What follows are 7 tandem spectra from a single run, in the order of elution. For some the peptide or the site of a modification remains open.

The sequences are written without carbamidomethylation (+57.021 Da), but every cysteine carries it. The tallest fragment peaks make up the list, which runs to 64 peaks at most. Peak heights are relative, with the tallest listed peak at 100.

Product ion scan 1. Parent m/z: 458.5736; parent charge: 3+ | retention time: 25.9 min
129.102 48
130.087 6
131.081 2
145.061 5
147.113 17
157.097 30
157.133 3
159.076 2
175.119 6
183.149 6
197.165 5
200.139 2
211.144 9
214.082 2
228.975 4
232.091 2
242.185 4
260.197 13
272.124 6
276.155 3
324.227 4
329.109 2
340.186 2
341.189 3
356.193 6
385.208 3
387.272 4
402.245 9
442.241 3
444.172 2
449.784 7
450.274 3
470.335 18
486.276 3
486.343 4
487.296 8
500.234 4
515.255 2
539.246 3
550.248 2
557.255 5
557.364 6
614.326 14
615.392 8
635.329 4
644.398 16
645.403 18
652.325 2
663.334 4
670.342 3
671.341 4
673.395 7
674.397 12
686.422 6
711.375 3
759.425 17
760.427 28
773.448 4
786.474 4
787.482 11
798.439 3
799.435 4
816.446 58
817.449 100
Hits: no confident match

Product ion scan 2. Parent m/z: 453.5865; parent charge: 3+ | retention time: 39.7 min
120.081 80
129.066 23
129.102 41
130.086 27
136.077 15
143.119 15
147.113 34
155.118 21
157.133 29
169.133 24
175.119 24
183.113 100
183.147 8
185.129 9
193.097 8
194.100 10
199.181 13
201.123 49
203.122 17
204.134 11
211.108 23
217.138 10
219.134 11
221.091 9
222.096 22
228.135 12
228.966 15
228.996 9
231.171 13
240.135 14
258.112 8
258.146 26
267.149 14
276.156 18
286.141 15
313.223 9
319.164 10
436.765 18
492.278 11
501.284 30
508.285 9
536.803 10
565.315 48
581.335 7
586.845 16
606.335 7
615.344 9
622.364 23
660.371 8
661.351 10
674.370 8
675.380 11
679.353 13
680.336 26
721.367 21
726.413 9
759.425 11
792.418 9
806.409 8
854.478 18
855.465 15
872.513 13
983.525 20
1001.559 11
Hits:
#1 EVGAEIDRLVEK at M+1 (confidence 0.90)
Share of listed intensity explained: 36%; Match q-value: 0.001; Order taken from the database: E1-V2, D7-L9
Annotated peaks:
120.081 80 <unknown>
129.066 23 <unknown>
129.102 41 <y1-H2O>
130.086 27 <y1-NH3>
136.077 15 <unknown>
143.119 15 <unknown>
147.113 34 <y1>
155.118 21 <unknown>
157.133 29 <unknown>
169.133 24 <unknown>
175.119 24 <unknown>
183.113 100 <unknown>
183.147 8 <unknown>
185.129 9 <unknown>
193.097 8 <unknown>
194.100 10 <unknown>
199.181 13 <unknown>
201.123 49 <a2>
203.122 17 <unknown>
204.134 11 <unknown>
211.108 23 <b2-H2O>
217.138 10 <unknown>
219.134 11 <unknown>
221.091 9 <unknown>
222.096 22 <unknown>
228.135 12 <internal VGA>
228.966 15 <unknown>
228.996 9 <unknown>
231.171 13 <unknown>
240.135 14 <unknown>
258.112 8 <unknown>
258.146 26 <a3>
267.149 14 <unknown>
276.156 18 <y2>
286.141 15 <b3>
313.223 9 <unknown>
319.164 10 <unknown>
436.765 18 <y7 2+>
492.278 11 <y8-H2O 2+>
501.284 30 <y8 2+>
508.285 9 <unknown>
536.803 10 <y9 2+>
565.315 48 <y10 2+>
581.335 7 <unknown>
586.845 16 <unknown>
606.335 7 <y11-NH3 2+>
615.344 9 <unknown>
622.364 23 <unknown>
660.371 8 <unknown>
661.351 10 <unknown>
674.370 8 <unknown>
675.380 11 <unknown>
679.353 13 <unknown>
680.336 26 <unknown>
721.367 21 <unknown>
726.413 9 <unknown>
759.425 11 <y6>
792.418 9 <unknown>
806.409 8 <unknown>
854.478 18 <unknown>
855.465 15 <unknown>
872.513 13 <y7>
983.525 20 <b9>
1001.559 11 <y8>

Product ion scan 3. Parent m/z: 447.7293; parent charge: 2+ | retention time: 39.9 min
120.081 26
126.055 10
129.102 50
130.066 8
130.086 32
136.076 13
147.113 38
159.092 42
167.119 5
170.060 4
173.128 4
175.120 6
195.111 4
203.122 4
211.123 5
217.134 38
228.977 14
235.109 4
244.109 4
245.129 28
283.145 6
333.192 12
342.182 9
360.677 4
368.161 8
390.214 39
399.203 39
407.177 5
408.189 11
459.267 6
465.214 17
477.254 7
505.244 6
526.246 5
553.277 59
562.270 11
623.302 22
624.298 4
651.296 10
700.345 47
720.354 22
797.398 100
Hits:
#1 PPFYGWK (confidence 0.99)
Share of listed intensity explained: 82%; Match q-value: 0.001; Order taken from the database: none
Annotated peaks:
120.081 26 <immonium F>
126.055 10 <unknown>
129.102 50 <y1-H2O>
130.066 8 <unknown>
130.086 32 <y1-NH3>
136.076 13 <immonium Y>
147.113 38 <y1>
159.092 42 <immonium W>
167.119 5 <a2>
170.060 4 <unknown>
173.128 4 <unknown>
175.120 6 <unknown>
195.111 4 <b2>
203.122 4 <unknown>
211.123 5 <unknown>
217.134 38 <internal PF-CO>
228.977 14 <unknown>
235.109 4 <unknown>
244.109 4 <internal GW>
245.129 28 <internal PF>
283.145 6 <unknown>
333.192 12 <y2>
342.182 9 <b3>
360.677 4 <unknown>
368.161 8 <internal FYG>
390.214 39 <y3>
399.203 39 <y6 2+>
407.177 5 <unknown>
408.189 11 <internal PFY>
459.267 6 <unknown>
465.214 17 <internal PFYG>
477.254 7 <unknown>
505.244 6 <b4>
526.246 5 <unknown>
553.277 59 <y4>
562.270 11 <b5>
623.302 22 <unknown>
624.298 4 <unknown>
651.296 10 <internal PFYGW>
700.345 47 <y5>
720.354 22 <unknown>
797.398 100 <y6>

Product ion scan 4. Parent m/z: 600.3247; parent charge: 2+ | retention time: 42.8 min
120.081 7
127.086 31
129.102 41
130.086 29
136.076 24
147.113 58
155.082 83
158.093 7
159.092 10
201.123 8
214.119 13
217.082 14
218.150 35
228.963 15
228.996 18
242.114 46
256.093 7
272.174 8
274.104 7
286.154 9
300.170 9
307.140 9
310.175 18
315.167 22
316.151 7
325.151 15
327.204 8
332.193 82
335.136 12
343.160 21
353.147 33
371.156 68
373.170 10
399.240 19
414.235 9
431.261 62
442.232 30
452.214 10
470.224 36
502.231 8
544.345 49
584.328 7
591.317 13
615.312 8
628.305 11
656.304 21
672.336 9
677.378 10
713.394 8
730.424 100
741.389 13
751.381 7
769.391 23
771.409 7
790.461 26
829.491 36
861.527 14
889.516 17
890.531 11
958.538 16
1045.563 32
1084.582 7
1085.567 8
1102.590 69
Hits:
#1 PGSEVWLVNAK (confidence 0.99)
Share of listed intensity explained: 84%; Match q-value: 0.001; Order taken from the database: none
Annotated peaks:
120.081 7 <unknown>
127.086 31 <a2>
129.102 41 <y1-H2O>
130.086 29 <y1-NH3>
136.076 24 <unknown>
147.113 58 <y1>
155.082 83 <b2>
158.093 7 <unknown>
159.092 10 <immonium W>
201.123 8 <y2-NH3>
214.119 13 <a3>
217.082 14 <internal SE>
218.150 35 <y2>
228.963 15 <unknown>
228.996 18 <unknown>
242.114 46 <b3>
256.093 7 <internal GSE-H2O>
272.174 8 <internal WL-CO>
274.104 7 <internal GSE>
286.154 9 <internal VW>
300.170 9 <internal WL>
307.140 9 <unknown>
310.175 18 <unknown>
315.167 22 <y3-NH3>
316.151 7 <internal SEV>
325.151 15 <unknown>
327.204 8 <internal LVN>
332.193 82 <y3>
335.136 12 <unknown>
343.160 21 <a4>
353.147 33 <b4-H2O>
371.156 68 <b4>
373.170 10 <internal GSEV>
399.240 19 <internal VWL>
414.235 9 <y4-NH3>
431.261 62 <y4>
442.232 30 <a5>
452.214 10 <b5-H2O>
470.224 36 <b5>
502.231 8 <internal SEVW>
544.345 49 <y5>
584.328 7 <unknown>
591.317 13 <prec-H2O 2+>
615.312 8 <unknown>
628.305 11 <a6>
656.304 21 <b6>
672.336 9 <unknown>
677.378 10 <unknown>
713.394 8 <y6-NH3>
730.424 100 <y6>
741.389 13 <a7>
751.381 7 <b7-H2O>
769.391 23 <b7>
771.409 7 <unknown>
790.461 26 <unknown>
829.491 36 <y7>
861.527 14 <unknown>
889.516 17 <unknown>
890.531 11 <unknown>
958.538 16 <y8>
1045.563 32 <y9>
1084.582 7 <y10-H2O>
1085.567 8 <y10-NH3>
1102.590 69 <y10>

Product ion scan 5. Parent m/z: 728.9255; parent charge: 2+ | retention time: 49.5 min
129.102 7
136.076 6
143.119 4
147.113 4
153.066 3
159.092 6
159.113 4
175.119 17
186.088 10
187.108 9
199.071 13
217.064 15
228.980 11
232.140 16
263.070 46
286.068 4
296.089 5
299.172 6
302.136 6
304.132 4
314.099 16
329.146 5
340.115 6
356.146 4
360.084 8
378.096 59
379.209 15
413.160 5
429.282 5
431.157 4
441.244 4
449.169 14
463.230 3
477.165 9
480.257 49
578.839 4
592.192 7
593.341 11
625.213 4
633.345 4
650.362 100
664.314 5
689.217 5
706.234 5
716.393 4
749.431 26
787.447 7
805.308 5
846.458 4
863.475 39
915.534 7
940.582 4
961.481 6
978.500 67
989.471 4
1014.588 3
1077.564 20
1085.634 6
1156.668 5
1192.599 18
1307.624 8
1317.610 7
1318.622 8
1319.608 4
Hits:
#1 ANIAAVKAVEEALR at M+2 (confidence 0.55)
Annotated peaks:
129.102 7 <unknown>
136.076 6 <unknown>
143.119 4 <unknown>
147.113 4 <unknown>
153.066 3 <unknown>
159.092 6 <unknown>
159.113 4 <unknown>
175.119 17 <y1>
186.088 10 <b2>
187.108 9 <unknown>
199.071 13 <unknown>
217.064 15 <unknown>
228.980 11 <unknown>
232.140 16 <unknown>
263.070 46 <unknown>
286.068 4 <unknown>
296.089 5 <unknown>
299.172 6 <b3>
302.136 6 <unknown>
304.132 4 <unknown>
314.099 16 <unknown>
329.146 5 <unknown>
340.115 6 <unknown>
356.146 4 <unknown>
360.084 8 <unknown>
378.096 59 <unknown>
379.209 15 <unknown>
413.160 5 <unknown>
429.282 5 <unknown>
431.157 4 <unknown>
441.244 4 <b5>
449.169 14 <unknown>
463.230 3 <unknown>
477.165 9 <unknown>
480.257 49 <unknown>
578.839 4 <y11 2+>
592.192 7 <unknown>
593.341 11 <unknown>
625.213 4 <unknown>
633.345 4 <unknown>
650.362 100 <unknown>
664.314 5 <unknown>
689.217 5 <unknown>
706.234 5 <unknown>
716.393 4 <y6>
749.431 26 <unknown>
787.447 7 <unknown>
805.308 5 <unknown>
846.458 4 <unknown>
863.475 39 <unknown>
915.534 7 <y8>
940.582 4 <unknown>
961.481 6 <unknown>
978.500 67 <unknown>
989.471 4 <unknown>
1014.588 3 <y9>
1077.564 20 <unknown>
1085.634 6 <y10>
1156.668 5 <y11>
1192.599 18 <unknown>
1307.624 8 <unknown>
1317.610 7 <unknown>
1318.622 8 <unknown>
1319.608 4 <unknown>

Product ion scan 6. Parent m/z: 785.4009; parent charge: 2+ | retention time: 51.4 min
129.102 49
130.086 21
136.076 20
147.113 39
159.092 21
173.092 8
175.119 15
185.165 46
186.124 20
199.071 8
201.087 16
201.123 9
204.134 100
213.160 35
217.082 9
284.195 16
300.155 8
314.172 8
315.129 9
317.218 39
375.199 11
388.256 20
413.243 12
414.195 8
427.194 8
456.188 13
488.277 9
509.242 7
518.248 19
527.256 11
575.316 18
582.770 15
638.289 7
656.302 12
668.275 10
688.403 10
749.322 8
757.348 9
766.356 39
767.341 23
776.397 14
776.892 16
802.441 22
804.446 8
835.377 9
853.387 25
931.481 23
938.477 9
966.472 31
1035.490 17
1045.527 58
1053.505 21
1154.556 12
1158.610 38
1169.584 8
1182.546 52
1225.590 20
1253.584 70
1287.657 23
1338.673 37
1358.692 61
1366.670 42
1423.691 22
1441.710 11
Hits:
#1 RVSMYD(+14.02)SLSEALGK (confidence 0.60)
#2 R(+14.02)VSMYDSLSEALGK (confidence 0.20)
Annotated peaks, assuming the first:
129.102 49 <y1-H2O>
130.086 21 <y1-NH3>
136.076 20 <immonium Y>
147.113 39 <y1>
159.092 21 <unknown>
173.092 8 <internal EA-CO>
175.119 15 <unknown>
185.165 46 <unknown>
186.124 20 <y2-H2O>
199.071 8 <internal D(+14.02)S-H2O>
201.087 16 <internal EA>
201.123 9 <internal SL>
204.134 100 <y2>
213.160 35 <unknown>
217.082 9 <internal D(+14.02)S>
284.195 16 <unknown>
300.155 8 <unknown>
314.172 8 <internal EAL>
315.129 9 <unknown>
317.218 39 <y3>
375.199 11 <unknown>
388.256 20 <y4>
413.243 12 <unknown>
414.195 8 <unknown>
427.194 8 <b7 2+>
456.188 13 <unknown>
488.277 9 <unknown>
509.242 7 <unknown>
518.248 19 <b9-H2O 2+>
527.256 11 <b9 2+>
575.316 18 <unknown>
582.770 15 <b10-H2O 2+>
638.289 7 <unknown>
656.302 12 <unknown>
668.275 10 <unknown>
688.403 10 <unknown>
749.322 8 <b6-NH3>
757.348 9 <unknown>
766.356 39 <b6>
767.341 23 <unknown>
776.397 14 <prec-H2O 2+>
776.892 16 <prec-NH3 2+>
802.441 22 <unknown>
804.446 8 <y8>
835.377 9 <b7-H2O>
853.387 25 <b7>
931.481 23 <unknown>
938.477 9 <a8>
966.472 31 <b8>
1035.490 17 <b9-H2O>
1045.527 58 <unknown>
1053.505 21 <b9>
1154.556 12 <a10>
1158.610 38 <unknown>
1169.584 8 <unknown>
1182.546 52 <b10>
1225.590 20 <a11>
1253.584 70 <b11>
1287.657 23 <unknown>
1338.673 37 <a12>
1358.692 61 <unknown>
1366.670 42 <b12>
1423.691 22 <b13>
1441.710 11 <unknown>

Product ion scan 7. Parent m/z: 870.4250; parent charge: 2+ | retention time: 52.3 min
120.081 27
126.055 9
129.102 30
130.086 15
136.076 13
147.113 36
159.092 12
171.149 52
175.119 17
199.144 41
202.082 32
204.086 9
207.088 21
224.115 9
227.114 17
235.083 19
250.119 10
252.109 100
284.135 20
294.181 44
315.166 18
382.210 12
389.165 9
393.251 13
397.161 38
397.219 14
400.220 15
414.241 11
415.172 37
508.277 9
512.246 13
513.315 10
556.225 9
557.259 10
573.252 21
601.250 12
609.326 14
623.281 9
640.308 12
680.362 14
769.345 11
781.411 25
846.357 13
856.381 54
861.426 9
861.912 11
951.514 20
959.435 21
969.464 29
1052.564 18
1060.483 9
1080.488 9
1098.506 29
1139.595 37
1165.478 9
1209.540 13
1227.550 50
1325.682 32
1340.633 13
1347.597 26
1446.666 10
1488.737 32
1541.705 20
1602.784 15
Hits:
#1 VVSNIEEISEQDLGHA (confidence 0.99)
Share of listed intensity explained: 35%; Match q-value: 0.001; Order taken from the database: S3-N4, H15-A16
Annotated peaks:
120.081 27 <unknown>
126.055 9 <unknown>
129.102 30 <unknown>
130.086 15 <unknown>
136.076 13 <unknown>
147.113 36 <unknown>
159.092 12 <unknown>
171.149 52 <a2>
175.119 17 <unknown>
199.144 41 <b2>
202.082 32 <unknown>
204.086 9 <unknown>
207.088 21 <unknown>
224.115 9 <unknown>
227.114 17 <y2>
235.083 19 <unknown>
250.119 10 <unknown>
252.109 100 <unknown>
284.135 20 <y3>
294.181 44 <unknown>
315.166 18 <internal SNI>
382.210 12 <b4-H2O>
389.165 9 <unknown>
393.251 13 <unknown>
397.161 38 <unknown>
397.219 14 <y4>
400.220 15 <b4>
414.241 11 <unknown>
415.172 37 <unknown>
508.277 9 <unknown>
512.246 13 <y5>
513.315 10 <unknown>
556.225 9 <unknown>
557.259 10 <unknown>
573.252 21 <unknown>
601.250 12 <unknown>
609.326 14 <unknown>
623.281 9 <y6-NH3>
640.308 12 <y6>
680.362 14 <unknown>
769.345 11 <y7>
781.411 25 <unknown>
846.357 13 <unknown>
856.381 54 <y8>
861.426 9 <prec-H2O 2+>
861.912 11 <prec-NH3 2+>
951.514 20 <unknown>
959.435 21 <unknown>
969.464 29 <y9>
1052.564 18 <unknown>
1060.483 9 <unknown>
1080.488 9 <y10-H2O>
1098.506 29 <y10>
1139.595 37 <unknown>
1165.478 9 <unknown>
1209.540 13 <y11-H2O>
1227.550 50 <y11>
1325.682 32 <unknown>
1340.633 13 <y12>
1347.597 26 <unknown>
1446.666 10 <unknown>
1488.737 32 <unknown>
1541.705 20 <y14>
1602.784 15 <unknown>

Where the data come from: Experimental condition: organism: Metallosphaera javensis; material: whole cells; treatment: none (host monoculture). The proteins were cleaved with trypsin. Data were collected with HCD fragmentation on Orbitrap Exploris 480.